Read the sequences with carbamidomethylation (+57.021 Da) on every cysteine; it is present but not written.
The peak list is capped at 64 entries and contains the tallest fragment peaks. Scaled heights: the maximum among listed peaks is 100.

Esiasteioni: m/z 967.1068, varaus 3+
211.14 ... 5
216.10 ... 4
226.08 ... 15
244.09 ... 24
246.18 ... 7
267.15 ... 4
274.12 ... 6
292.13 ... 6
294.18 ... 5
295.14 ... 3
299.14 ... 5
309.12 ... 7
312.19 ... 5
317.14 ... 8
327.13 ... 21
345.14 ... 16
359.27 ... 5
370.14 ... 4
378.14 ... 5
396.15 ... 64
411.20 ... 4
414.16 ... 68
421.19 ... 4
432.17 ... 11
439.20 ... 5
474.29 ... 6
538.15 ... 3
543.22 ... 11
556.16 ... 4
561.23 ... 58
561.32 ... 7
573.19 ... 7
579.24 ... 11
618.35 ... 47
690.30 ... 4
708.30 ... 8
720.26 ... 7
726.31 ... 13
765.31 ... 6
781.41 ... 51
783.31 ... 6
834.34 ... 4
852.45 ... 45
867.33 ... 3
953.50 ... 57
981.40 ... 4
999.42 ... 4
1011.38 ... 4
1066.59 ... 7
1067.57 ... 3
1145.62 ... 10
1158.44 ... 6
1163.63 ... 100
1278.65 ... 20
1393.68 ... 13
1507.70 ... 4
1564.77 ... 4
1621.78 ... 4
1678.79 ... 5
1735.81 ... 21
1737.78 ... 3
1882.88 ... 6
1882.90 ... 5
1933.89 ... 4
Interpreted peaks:
211.14 → internal-PL
216.10 → a2
226.08 → b2-H2O
244.09 → b2
246.18 → y2
267.15 → internal-FF-CO
274.12 → internal-FGS-H2O
292.13 → internal-FGS
294.18 → internal-PLT-H2O
295.14 → internal-FF
312.19 → internal-PLT
317.14 → a3
327.13 → b3-H2O
345.14 → b3
359.27 → y3
414.16 → b4-H2O
432.17 → b4
439.20 → internal-SFFG
474.29 → y4
561.23 → b5-H2O
561.32 → y5
579.24 → b5
618.35 → y6
708.30 → b6-H2O
726.31 → b6
765.31 → b7-H2O
781.41 → y7
852.45 → y8
953.50 → y9
999.42 → b9-H2O
1066.59 → y10
1145.62 → y11-H2O
1163.63 → y11
1278.65 → y12
1393.68 → y13
1507.70 → y14
1564.77 → y15
1621.78 → y16
1678.79 → y17
1735.81 → y18
1882.88 → y19
Possible identities:
1) (fo)-SQTSFFGSFFGGGGNDDPLTAYGSDLVK [fairly high]
Modifications: formylation on the N-terminus
Explained intensity: 81%
Source protein: Linoleate diol synthase (SMACR_09193, A0A8S9A3N1)
Location: 885-912
Species: Sordaria macrospora
Residues whose order the peaks leave open: S1-Q2, G7-F9, V27-K28

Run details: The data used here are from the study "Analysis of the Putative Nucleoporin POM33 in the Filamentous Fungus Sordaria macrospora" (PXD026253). Biological source: Sordaria macrospora. Mycelium grown 3 d in liquid BMM; anti-TagRFP-T immunoprecipitation on Protein G Dynabeads; SDS-PAGE, lanes cut into 4 pieces, tryptic in-gel digestion, C18 StageTips; nanoLC C18 94 min gradient, Q Exactive HF, top10 HCD DDA; MaxQuant LFQ. Sample details: material: mycelium; medium: biomalt maize medium (BMM), liquid; time: 3 days growth; extract: anti-TagRFP-T pulldown, in-gel tryptic digest. Proteins were digested with trypsin. The instrument used was Q Exactive HF. Fragments with a clear isotope pattern were recalculated as singly charged ions.